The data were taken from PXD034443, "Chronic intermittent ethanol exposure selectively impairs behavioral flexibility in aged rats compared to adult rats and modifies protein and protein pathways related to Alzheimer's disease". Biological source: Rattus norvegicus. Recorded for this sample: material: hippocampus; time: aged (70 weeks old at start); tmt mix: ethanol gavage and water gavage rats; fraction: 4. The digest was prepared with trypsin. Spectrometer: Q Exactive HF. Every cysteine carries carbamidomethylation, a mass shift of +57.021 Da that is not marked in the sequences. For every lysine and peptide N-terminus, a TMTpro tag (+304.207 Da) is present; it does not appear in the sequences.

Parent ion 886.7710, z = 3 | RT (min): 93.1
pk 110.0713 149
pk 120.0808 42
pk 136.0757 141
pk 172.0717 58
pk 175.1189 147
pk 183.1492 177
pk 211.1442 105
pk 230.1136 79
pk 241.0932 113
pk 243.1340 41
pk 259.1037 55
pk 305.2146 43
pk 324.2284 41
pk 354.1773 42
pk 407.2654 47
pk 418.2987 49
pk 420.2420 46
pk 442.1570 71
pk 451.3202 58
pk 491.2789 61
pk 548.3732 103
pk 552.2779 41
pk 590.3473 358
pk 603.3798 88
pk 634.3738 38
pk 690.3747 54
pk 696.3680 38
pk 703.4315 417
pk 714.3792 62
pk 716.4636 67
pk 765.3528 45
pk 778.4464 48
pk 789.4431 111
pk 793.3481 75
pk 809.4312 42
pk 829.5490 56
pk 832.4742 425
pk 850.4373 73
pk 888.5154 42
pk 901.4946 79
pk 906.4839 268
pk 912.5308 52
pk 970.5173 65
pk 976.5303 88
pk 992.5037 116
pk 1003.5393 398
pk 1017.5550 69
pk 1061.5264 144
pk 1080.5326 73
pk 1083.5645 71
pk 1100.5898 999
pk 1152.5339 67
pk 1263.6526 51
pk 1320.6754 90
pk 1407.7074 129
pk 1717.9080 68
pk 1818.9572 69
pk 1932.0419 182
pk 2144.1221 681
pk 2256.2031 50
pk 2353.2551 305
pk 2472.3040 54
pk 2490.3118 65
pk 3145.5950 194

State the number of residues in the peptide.
It has 20 residues.

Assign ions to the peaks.
- 120.0808: imm. F
- 136.0757: imm. Y
- 175.1189: y1
- 243.1340: int(LE)
- 305.2146: cleaved tag
- 420.2420: b1
- 491.2789: b2
- 590.3473: b3
- 703.4315: b4
- 809.4312: y6
- 832.4742: b5
- 906.4839: y7
- 992.5037: b6
- 1003.5393: y8
- 1083.5645: y9-NH3
- 1100.5898: y9
- 1152.5339: b7
- 1263.6526: y10
- 1320.6754: y11
- 1407.7074: y12

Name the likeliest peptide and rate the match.
DAVLECCVSGYPPPSFTWLR
Chance of being right: 99%

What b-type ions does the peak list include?
b1, b2, b3, b4, b5, b6 and b7.

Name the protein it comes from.
Netrin receptor DCC (Dcc, Q63155), residues 256 to 275.